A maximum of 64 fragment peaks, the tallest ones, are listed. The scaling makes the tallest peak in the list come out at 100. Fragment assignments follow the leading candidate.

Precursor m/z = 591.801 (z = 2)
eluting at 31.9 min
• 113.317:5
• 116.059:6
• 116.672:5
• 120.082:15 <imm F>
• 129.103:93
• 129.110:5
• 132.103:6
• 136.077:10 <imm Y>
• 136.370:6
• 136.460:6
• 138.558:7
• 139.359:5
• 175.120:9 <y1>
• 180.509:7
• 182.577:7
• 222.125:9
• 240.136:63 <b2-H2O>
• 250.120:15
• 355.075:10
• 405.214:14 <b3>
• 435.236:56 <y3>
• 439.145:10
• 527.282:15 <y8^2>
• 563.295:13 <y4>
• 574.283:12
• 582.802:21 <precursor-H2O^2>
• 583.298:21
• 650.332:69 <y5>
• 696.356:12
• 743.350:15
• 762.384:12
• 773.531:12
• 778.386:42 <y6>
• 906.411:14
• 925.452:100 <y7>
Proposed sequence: EKFQSQPYR (confident, 99%)
Formula: C53H79N15O16
Theoretical neutral mass: 1181.5829 Da
Cleavages seen: 7 of 8
Organism: Homo sapiens
Order not shown by the fragments: P7-Y8

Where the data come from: Material from Homo sapiens was analysed. Precursors were fragmented using HCD.